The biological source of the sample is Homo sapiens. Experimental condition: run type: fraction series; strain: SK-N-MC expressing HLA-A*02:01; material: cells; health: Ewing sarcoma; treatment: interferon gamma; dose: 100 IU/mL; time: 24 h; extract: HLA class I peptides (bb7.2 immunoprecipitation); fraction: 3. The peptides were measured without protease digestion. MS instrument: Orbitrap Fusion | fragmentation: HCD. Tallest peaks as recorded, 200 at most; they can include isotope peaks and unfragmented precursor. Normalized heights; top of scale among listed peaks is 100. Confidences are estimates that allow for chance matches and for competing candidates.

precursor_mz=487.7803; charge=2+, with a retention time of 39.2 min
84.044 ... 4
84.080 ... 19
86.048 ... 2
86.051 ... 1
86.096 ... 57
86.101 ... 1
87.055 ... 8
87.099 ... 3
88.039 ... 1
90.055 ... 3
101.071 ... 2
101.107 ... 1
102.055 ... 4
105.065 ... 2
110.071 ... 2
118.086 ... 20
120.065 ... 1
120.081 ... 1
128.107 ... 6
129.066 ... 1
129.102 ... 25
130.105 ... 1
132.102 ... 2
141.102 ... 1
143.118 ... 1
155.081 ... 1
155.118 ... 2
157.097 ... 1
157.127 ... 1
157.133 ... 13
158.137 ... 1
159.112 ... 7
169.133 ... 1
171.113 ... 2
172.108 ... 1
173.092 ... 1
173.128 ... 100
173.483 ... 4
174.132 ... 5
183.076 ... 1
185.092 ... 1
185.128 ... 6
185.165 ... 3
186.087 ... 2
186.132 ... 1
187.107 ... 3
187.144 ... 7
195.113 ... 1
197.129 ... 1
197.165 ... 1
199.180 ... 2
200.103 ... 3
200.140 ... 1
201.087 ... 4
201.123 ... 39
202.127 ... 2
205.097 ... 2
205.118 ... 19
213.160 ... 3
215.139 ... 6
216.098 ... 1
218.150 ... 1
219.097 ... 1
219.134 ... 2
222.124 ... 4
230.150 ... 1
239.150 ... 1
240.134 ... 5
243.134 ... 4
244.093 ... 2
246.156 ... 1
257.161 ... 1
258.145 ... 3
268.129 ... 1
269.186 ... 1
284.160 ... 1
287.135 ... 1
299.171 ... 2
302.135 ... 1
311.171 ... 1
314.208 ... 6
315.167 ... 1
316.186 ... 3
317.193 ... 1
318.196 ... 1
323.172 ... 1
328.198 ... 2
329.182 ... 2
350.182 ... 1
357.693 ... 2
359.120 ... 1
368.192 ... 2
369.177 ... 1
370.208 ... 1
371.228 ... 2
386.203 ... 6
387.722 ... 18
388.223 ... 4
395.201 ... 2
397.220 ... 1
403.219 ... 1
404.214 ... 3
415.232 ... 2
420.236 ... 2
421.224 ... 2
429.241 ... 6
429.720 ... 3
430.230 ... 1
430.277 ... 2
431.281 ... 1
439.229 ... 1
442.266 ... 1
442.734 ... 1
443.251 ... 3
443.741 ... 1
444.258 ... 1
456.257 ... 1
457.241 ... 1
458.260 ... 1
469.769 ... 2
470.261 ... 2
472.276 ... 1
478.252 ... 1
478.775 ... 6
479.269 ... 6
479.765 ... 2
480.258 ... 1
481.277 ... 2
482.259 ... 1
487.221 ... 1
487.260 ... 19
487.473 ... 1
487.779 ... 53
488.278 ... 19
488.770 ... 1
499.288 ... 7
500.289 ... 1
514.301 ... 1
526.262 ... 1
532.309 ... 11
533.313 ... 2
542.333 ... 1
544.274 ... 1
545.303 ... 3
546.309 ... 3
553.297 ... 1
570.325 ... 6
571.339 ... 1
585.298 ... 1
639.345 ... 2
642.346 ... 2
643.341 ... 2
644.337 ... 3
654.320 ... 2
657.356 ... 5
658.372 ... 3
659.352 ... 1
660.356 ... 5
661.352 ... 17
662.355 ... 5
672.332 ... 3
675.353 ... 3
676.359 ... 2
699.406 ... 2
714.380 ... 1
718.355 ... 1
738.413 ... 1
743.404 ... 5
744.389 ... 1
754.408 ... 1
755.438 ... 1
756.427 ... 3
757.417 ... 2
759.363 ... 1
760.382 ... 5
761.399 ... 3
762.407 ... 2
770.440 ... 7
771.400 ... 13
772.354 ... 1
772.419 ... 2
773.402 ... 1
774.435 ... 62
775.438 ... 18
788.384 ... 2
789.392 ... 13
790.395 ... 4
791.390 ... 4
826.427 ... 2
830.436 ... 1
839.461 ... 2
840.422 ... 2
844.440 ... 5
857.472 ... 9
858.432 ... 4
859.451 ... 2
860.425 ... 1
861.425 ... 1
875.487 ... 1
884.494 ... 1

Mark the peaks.
y1 118.09, y2 205.12, y4 404.21, y5 532.31, y6 661.35, y7 774.44, y7^2 387.72, b2 201.12, b3 314.21, b4 443.25, b5 571.34, b6 699.41, b7 770.44, b8 857.47, b8^2 429.24, y2-H2O 187.11, y3-H2O 258.15, y4-H2O 386.20, y5-H2O 514.30, y6-H2O 643.34, y7-H2O 756.43, b8-H2O 839.46, b8-H2O^2 420.24, a2 173.13, precursor-H2O^2 478.78, precursor-NH3^2 479.27, precursor^2 487.78, int. QA-CO 172.11, int. QA 200.10, int. LE-CO 215.14, int. LE 243.13, int. KQ 257.16, int. QAS 287.14, int. KQA 328.20, int. LEK 371.23, int. KQAS 415.23, int. EKQA 457.24, int. LEKQ 499.29, E-H2O immonium 84.04, K-NH3 immonium 84.08, L/I immonium 86.10, Q immonium 101.07, K immonium 101.11, E immonium 102.06, L/I immonium iso1 87.10, a2 iso1 174.13, b2 iso1 202.13, y7^2 iso1 388.22, b4 iso1 444.26, precursor^2 iso1 488.28, int. LEKQ iso1 500.29, y5 iso1 533.31, y6 iso1 662.36, y7 iso1 775.44

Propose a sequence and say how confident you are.
1) SILEKQASV, 99%
Further peaks fit a co-eluting peptide: ALDRESVSV [z=2] - b2 185.13, b4 456.26, b5 585.30, b6 672.33, y6 676.36, b7 771.40, y7 791.39, b8 858.43